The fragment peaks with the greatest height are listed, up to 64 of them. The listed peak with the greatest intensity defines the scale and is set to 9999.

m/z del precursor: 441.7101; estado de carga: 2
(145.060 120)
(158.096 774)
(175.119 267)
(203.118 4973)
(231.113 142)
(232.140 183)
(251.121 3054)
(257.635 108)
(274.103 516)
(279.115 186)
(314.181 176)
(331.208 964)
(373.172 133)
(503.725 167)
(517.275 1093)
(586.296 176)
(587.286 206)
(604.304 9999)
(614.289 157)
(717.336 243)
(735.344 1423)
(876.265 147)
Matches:
1) FMSGEVGR - 99%
Mods: none | Molecular formula: C37H59N11O12S | Theoretical neutral mass: 881.4065 Da | Share of listed intensity explained: 74% | Cleavages seen: 6 of 7 | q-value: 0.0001 | Protein: Serine/threonine-protein kinase/endoribonuclease IRE1 (ERN1, O75460) | Organism: Homo sapiens | Observed mass: 881.406 Da | Cleavage: one end was not made by the enzyme | Order not shown by the fragments: G4-E5
Peaks accounted for: 145.06 [internal SG] | 175.12 [y1] | 232.14 [y2] | 251.12 [a2] | 274.10 [internal SGE] | 279.12 [b2] | 314.18 [y3-NH3] | 331.21 [y3] | 373.17 [internal SGEV] | 517.28 [y5] | 586.30 [y6-H2O] | 604.30 [y6] | 717.34 [y7-H2O] | 735.34 [y7]

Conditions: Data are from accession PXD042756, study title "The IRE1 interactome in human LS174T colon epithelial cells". The biological source of the sample is Homo sapiens. The sample: strain: LS174T; material: colon epithelial cell line. The peptides result from digestion with trypsin. Spectra were acquired on Q Exactive. The software merged each recognised isotope cluster into one peak at charge 1.